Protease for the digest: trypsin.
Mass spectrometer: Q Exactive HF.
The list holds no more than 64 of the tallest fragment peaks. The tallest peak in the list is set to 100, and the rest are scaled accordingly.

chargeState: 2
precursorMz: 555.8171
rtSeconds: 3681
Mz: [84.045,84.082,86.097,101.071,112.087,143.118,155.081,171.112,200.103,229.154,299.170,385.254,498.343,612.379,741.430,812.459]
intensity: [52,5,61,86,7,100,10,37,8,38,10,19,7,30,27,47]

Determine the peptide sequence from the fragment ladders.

The neutral mass calculated from the precursor m/z 555.8171 and charge 2+ is 1109.620 Da.

Beginning at water plus a proton (19.018), read the y ions from the C-terminus:
y2 229.154: +210.136 = a gap, perhaps L/I + P
y3 385.254: +156.100 = R
y4 498.343: +113.089 = L/I
y5 612.379: +114.036 = N
y6 741.430: +129.051 = E
y7 812.459: +71.029 = A
From the final y ion to the whole peptide (MH+): 298.17 = a gap, not read here

The b ions, taken from the N-terminus, build up from a proton (1.007):
b2 171.112: +170.105 = a gap, perhaps A + V, or G + L/I
b3 299.170: +128.058 = Q

From these steps alone: [170.105]QAENLR[210.136]. Mass does not tell L from I, so L stands for either.

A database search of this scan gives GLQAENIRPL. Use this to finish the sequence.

170.105 = GL (calculated 170.106)
210.136 = PL (calculated 210.137)
The peptide's calculated mass is 1109.619 Da.

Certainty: almost certain, 99%
Fragment matches: imm. E-H2O at 84.045, imm. L/I at 86.097, imm. Q at 101.071, imm. R-NH3 at 112.087, a2 at 143.118, b2 at 171.112, QA internal at 200.103, y2 at 229.154, b3 at 299.170, y3 at 385.254, y4 at 498.343, y5 at 612.379, y6 at 741.430, y7 at 812.459